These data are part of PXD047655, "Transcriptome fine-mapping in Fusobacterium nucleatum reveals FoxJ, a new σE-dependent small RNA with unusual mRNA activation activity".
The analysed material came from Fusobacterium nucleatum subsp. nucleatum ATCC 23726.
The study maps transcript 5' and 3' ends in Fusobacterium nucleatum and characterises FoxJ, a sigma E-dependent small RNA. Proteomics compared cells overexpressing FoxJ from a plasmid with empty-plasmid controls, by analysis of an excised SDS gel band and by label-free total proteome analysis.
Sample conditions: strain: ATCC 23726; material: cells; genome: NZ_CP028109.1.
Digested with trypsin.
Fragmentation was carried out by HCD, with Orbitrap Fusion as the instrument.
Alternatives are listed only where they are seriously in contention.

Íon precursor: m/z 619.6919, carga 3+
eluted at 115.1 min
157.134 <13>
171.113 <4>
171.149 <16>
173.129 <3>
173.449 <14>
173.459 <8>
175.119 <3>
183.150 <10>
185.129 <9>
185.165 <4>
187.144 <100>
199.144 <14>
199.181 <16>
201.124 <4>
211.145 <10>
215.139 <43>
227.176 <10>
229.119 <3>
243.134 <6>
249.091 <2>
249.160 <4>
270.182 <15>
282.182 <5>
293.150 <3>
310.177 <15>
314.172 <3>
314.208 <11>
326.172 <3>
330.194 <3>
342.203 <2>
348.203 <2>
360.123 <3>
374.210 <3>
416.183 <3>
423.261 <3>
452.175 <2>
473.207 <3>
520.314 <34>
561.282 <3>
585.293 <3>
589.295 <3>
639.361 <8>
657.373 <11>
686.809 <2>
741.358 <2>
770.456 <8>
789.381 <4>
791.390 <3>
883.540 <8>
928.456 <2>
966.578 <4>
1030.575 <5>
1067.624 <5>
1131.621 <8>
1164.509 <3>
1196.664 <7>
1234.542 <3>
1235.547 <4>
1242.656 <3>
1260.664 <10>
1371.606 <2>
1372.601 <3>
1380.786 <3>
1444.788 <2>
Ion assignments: 157.134: internal AI-CO | 171.113: internal VA | 171.149: internal VV-CO | 183.150: internal PI-CO | 185.129: internal AI | 187.144: a2 | 199.144: internal VV | 199.181: internal IL-CO | 211.145: internal PI | 215.139: b2 | 227.176: internal IL | 243.134: internal IE | 249.091: internal TM(+15.99) | 270.182: internal VVA | 293.150: y2-NH3 | 310.177: y2 | 314.172: internal AIE | 314.208: b3 | 348.203: internal LHP | 374.210: internal M(+15.99)IL | 423.261: y3 | 520.314: y4 | 657.373: y5 | 770.456: y6 | 883.540: y7 | 966.578: y8-CH4SO | 1030.575: y8 | 1067.624: y9-CH4SO | 1131.621: y9 | 1196.664: y10-CH4SO | 1242.656: y10-H2O | 1260.664: y10 | 1380.786: y12-CH4SO | 1444.788: y12
Top hit: TIVVAIETM(+15.99)ILHPIYK
Confidence in the match: firm, 99%
Formula: C87H145N19O23S
Error: +3.1 ppm
Intensity explained: 79%
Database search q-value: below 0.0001
Source protein: Small ribosomal subunit protein uS17 (rpsQ, Q8RIG4)
Location: 20-35
Measured neutral mass: 1856.054 Da
Order taken from the database: T1-I2, A5-I6, Y15-K16